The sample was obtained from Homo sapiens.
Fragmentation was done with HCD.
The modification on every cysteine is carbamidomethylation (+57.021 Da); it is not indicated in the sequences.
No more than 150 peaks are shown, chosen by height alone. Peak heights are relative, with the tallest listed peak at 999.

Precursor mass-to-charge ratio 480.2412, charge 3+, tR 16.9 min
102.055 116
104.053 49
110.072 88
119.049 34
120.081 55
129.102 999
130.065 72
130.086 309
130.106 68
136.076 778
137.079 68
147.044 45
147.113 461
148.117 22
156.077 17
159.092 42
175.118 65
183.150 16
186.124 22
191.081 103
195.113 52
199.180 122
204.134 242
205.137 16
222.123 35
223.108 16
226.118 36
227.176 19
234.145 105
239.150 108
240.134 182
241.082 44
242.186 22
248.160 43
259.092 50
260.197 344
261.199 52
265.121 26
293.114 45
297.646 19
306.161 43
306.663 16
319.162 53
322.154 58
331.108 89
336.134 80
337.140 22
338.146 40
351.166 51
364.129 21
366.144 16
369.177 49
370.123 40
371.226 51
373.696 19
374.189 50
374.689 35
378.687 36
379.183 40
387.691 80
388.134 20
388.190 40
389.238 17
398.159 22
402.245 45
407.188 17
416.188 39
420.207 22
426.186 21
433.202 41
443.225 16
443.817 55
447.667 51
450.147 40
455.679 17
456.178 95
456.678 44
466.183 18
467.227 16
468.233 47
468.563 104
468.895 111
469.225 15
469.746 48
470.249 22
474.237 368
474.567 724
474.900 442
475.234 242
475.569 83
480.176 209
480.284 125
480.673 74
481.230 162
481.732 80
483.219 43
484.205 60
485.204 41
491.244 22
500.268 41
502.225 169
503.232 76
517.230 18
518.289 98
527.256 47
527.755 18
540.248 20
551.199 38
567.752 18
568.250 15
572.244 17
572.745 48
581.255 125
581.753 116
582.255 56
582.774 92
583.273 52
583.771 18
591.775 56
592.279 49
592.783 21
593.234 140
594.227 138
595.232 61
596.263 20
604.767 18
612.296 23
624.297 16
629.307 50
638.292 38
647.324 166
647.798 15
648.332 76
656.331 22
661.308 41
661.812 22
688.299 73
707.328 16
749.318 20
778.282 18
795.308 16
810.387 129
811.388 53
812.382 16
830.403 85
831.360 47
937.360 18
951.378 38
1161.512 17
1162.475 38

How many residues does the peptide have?
Its length is 11 residues.

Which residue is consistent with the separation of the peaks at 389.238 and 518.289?
A difference of 129.051 is observed; it matches glutamate (E), residue mass 129.043.

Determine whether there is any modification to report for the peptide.
No, none to report.

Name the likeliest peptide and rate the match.
1. QKEDKYEEEIK [0.99]

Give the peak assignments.
147.11 y1 +K | 260.20 y2 +I | 389.24 y3 +E | 518.29 y4 +E | 647.32 y5 +E | 810.39 y6 +Y | 469.75 y7(2+) +K | 527.26 y8(2+) +D | 591.78 y9(2+) +E | 129.10 y1-H2O | 130.09 y1-NH3 | 242.19 y2-H2O | 371.23 y3-H2O | 500.27 y4-H2O | 629.31 y5-H2O | 582.77 y9-H2O(2+) | 239.15 b2-H2O | 240.13 b2-NH3 | 369.18 b3-NH3 | 483.22 b4-H2O | 484.21 b4-NH3 | 612.30 b5-NH3 | 306.16 b5-H2O(2+) | 387.69 b6-H2O(2+) | 517.23 b8-NH3(2+) | 1161.51 b9-H2O | 1162.48 b9-NH3 | 581.26 b9-H2O(2+) | 638.29 b10-NH3(2+) | 474.24 parent-H2O(3+) | 474.57 parent-NH3(3+) | 241.08 internal-EE-H2O | 259.09 internal-EE | 293.11 internal-YE | 370.12 internal-EEE-H2O | 388.13 internal-EEE | 551.20 internal-YEEE | 102.06 imm E | 136.08 imm Y | 130.11 y1-H2O M+1 | 137.08 imm Y M+1 | 148.12 y1 M+1 | 261.20 y2 M+1 | 306.66 b5-H2O(2+) M+1 | 388.19 b6-H2O(2+) M+1 | 470.25 y7(2+) M+1 | 474.90 parent-NH3(3+) M+1 | 475.23 parent-NH3(3+) M+2 | 475.57 parent-NH3(3+) M+3 | 485.20 b4-NH3 M+1 | 527.76 y8(2+) M+1 | 581.75 b9-H2O(2+) M+1 | 582.26 b9-H2O(2+) M+2 | 583.27 y9-H2O(2+) M+1 | 583.77 y9-H2O(2+) M+2 | 592.28 y9(2+) M+1 | 592.78 y9(2+) M+2 | 648.33 y5 M+1 | 811.39 y6 M+1

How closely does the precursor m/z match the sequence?
The theoretical value, m/z 480.2402, yields a relative error of +2.1 ppm.

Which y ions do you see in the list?
y1, y2, y3, y4, y5, y6, y7, y8 and y9.

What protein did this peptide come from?
Tropomyosin alpha-3 chain (TPM3, P06753), residues 217 to 227.